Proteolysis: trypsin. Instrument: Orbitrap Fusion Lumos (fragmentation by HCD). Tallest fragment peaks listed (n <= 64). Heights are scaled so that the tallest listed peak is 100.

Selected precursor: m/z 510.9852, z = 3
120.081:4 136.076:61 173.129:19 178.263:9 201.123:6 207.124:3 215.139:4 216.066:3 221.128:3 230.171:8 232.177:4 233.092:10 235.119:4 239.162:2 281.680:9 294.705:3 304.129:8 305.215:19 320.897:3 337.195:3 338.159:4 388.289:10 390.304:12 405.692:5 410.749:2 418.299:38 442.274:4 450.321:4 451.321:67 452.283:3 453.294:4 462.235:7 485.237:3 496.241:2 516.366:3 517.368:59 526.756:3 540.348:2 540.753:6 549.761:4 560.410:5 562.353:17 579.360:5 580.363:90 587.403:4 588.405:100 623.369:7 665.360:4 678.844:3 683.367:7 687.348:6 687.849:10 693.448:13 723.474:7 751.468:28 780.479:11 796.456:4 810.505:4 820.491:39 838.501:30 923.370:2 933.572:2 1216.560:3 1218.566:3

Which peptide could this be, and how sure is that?
(tmtpro)-IVAYSIEK(tmtpro) (99%)

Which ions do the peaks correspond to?
136.076 -> Imm-Y; 173.129 -> internal SI-CO; 201.123 -> internal SI; 281.680 -> y2-H2O++; 305.215 -> whole tag; 390.304 -> a1; 418.299 -> b1; 451.321 -> y1; 517.368 -> b2; 560.410 -> a3; 562.353 -> y2-H2O; 580.363 -> y2; 588.405 -> b3; 693.448 -> y3; 723.474 -> a4; 751.468 -> b4; 780.479 -> y4; 810.505 -> a5; 820.491 -> b5-H2O; 838.501 -> b5; 933.572 -> b6-H2O

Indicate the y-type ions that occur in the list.
y1, y2, y3 and y4.